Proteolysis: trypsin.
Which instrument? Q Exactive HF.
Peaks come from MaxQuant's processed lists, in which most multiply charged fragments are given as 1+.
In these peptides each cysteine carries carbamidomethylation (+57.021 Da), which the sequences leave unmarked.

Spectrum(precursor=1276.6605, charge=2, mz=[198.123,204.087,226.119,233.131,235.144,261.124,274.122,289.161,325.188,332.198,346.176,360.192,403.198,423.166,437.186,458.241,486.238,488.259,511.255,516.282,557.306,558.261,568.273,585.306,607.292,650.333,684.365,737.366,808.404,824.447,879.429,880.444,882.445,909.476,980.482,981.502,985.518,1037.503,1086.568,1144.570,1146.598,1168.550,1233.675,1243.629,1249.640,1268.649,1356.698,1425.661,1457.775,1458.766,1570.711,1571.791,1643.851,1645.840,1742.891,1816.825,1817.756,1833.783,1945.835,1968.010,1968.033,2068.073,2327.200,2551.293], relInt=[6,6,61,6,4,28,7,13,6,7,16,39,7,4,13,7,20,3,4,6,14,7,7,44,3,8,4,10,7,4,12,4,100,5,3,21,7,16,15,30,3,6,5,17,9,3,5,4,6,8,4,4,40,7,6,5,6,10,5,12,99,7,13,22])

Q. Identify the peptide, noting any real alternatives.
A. PQPYVPQVGETLVYVPQVGPDGGR
Match probability: 99%
Also possible: none

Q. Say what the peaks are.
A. 198.12 = a2, 226.12 = b2, 261.12 = internal PY, 289.16 = y3, 325.19 = internal VPQ, 360.19 = internal PYV, 458.24 = a4, 486.24 = b4, 557.31 = a5, 558.26 = y6, 568.27 = b5-NH3, 585.31 = b5, 684.37 = internal PYVPQV, 882.45 = y9, 909.48 = b8, 981.50 = y10, 1144.57 = y11, 1243.63 = y12, 1457.78 = y14, 1458.77 = y14 M+1, 1571.79 = b14, 1643.85 = y16, 1742.89 = y17, 1968.01 = y19, 2327.20 = y22

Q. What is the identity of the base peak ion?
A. For m/z 882.445, the assignment is y9: the last 9 residues (PQVGPDGGR), charge 1+.

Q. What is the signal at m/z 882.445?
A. The peak at m/z 882.445 belongs to y9, i.e. the last 9 residues (PQVGPDGGR), charge 1+.